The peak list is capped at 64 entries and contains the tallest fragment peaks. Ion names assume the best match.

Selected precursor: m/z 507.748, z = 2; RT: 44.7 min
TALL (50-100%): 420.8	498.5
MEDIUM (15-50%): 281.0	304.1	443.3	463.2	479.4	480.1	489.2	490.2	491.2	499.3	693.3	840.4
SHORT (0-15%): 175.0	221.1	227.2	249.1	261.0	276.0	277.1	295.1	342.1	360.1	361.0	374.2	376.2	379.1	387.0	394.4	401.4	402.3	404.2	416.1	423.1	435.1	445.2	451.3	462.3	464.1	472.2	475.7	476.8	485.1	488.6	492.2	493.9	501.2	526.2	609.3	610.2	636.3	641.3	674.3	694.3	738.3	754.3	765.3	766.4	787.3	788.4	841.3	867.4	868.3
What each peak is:
261.0: y2 +NK
374.2: y3 +I
489.2: y4 +D
636.3: y5 +F
693.3: y6 +G
840.4: y7 +F
420.8: y7 2+
175.0: b2 +SS
379.1: b4 +FG
526.2: b5 +F
641.3: b6 +D
754.3: b7 +I
868.3: b8 +N
472.2: y4-NH3
304.1: b3-H2O
361.0: b4-H2O
498.5: precursor-H2O 2+
694.3: y6 13C
841.3: y7 13C
Match: SSFGFDINK (near certain)
PTMs: none; Formula: C46H67N11O15; Monoisotopic mass: 1013.4818 Da; Matched intensity: 43%; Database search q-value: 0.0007; Neutral mass: 1013.481 Da

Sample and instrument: Sample conditions: run type: standard; material: synthetic tryptic peptide pool. The instrument was Orbitrap Fusion ETD, and the fragmentation method was CID. Fragment masses are of low resolution, good to about 0.5 m/z. Material: synthetic peptides.